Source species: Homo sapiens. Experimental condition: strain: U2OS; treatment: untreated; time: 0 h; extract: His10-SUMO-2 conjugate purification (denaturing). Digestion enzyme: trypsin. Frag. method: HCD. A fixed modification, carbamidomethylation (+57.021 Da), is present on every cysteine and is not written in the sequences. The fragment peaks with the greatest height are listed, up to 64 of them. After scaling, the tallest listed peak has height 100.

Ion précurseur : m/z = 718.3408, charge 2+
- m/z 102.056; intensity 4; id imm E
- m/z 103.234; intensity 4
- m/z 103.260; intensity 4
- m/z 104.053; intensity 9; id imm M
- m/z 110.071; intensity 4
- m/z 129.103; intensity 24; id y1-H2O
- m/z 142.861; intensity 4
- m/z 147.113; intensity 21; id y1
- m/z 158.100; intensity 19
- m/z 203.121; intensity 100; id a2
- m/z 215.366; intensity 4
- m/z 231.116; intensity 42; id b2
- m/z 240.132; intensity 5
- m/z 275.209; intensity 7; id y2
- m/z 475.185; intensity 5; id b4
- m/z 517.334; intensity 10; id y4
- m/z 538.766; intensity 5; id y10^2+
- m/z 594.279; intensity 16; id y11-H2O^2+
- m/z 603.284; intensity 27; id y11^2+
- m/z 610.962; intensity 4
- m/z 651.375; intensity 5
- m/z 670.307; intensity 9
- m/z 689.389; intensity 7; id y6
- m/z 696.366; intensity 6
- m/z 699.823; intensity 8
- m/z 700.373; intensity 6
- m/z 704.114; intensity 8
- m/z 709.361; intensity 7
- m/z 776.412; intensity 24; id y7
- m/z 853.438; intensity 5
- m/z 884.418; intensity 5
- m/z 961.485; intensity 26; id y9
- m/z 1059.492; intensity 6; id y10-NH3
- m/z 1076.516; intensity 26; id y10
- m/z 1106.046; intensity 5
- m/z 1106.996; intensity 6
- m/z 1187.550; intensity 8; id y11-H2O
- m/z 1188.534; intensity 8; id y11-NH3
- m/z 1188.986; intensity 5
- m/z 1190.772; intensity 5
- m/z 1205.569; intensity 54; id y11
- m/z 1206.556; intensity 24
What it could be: {"MVEDGQSGDLEKK": "99%"}
Modifications: none
Elemental formula: C58H98N16O24S
Theoretical neutral mass: 1434.6661 Da
Share of listed intensity explained: 74%
Backbone bonds with an ion: 8 of 12
Protein's organism: Homo sapiens
Measured neutral mass: 1434.667 Da
Order not fixed by the main ion series: M1-V2, G5-Q6, G8-D9, L10-E11